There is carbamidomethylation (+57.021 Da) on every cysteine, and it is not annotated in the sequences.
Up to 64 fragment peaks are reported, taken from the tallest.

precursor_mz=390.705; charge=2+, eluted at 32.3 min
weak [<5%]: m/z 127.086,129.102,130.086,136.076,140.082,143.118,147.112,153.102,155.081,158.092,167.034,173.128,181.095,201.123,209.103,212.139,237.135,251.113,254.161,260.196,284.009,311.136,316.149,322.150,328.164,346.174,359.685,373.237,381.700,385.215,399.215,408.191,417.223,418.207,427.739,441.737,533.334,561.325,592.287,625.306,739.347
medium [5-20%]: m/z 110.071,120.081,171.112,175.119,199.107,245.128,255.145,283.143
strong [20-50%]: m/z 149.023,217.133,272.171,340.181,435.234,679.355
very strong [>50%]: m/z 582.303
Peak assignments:
m/z 120.081: imm F
m/z 136.076: imm Y
m/z 158.092: y1-17
m/z 171.112: a2
m/z 175.119: y1
m/z 181.095: b2-18
m/z 199.107: b2
m/z 217.133: PF-28 internal
m/z 245.128: PF internal
m/z 254.161: y2-18
m/z 255.145: y2-17
m/z 272.171: y2
m/z 283.143: y4-17^2+
m/z 311.136: FY internal
m/z 328.164: b3-18
m/z 340.181: y5^2+
m/z 346.174: b3
m/z 381.700: prec-18^2+
m/z 408.191: PFY internal
m/z 417.223: y3-18
m/z 418.207: y3-17
m/z 435.234: y3
m/z 582.303: y4
m/z 679.355: y5
Match: TPFYPR
Reliability: firm
Elemental formula: C38H53N9O9 | Bond coverage: 5 of 5 | Residues the ladder does not order: none

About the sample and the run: The biological material was derived from Homo sapiens. Ion dissociation was performed by HCD.